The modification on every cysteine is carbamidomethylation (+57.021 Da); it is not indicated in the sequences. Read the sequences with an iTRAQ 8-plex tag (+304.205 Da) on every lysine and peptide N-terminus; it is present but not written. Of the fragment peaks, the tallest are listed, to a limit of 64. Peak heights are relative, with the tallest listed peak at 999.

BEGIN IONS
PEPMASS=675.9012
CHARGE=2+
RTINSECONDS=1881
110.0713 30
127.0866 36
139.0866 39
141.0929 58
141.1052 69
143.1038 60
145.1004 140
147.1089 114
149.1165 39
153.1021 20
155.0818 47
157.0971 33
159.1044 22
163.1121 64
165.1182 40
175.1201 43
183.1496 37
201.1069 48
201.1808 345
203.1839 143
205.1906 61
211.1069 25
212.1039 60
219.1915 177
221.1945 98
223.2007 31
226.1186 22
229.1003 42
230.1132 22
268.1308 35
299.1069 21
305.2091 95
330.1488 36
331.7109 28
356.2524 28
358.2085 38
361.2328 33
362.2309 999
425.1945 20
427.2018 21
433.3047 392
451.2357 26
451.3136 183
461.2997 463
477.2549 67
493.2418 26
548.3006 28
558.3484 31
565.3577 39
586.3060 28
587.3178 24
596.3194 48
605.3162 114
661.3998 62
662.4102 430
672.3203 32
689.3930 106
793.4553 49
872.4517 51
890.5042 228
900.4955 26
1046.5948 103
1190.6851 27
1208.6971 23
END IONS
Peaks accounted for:
* 451.31 = y1 +K
* 565.36 = y2 +N
* 662.41 = y3 +P
* 793.46 = y4 +M
* 890.50 = y5 +P
* 362.23 = b1 +G
* 461.30 = b2 +V
* 558.35 = b3 +P
* 689.39 = b4 +M
* 900.50 = b6 +PN
* 433.30 = a2
* 661.40 = a4
* 212.10 = PN internal
* 229.10 = PM internal
* 305.21 = cleaved tag
Best match: GVPMPNK (0.99)
Mods: only the fixed ones
Calculated monoisotopic mass: 1349.7951 Da
Share of listed intensity explained: 54%
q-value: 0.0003
Neutral mass: 1349.788 Da
Order not fixed by the main ion series: none

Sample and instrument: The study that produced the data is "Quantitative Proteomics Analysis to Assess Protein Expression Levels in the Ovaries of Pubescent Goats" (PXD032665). This sample is of Capra hircus origin. Sample conditions: strain: Anhui white goat; material: ovary; itraq mix: prepubertal and pubertal ovaries. The proteins underwent trypsin digestion. The data come from Q Exactive HF.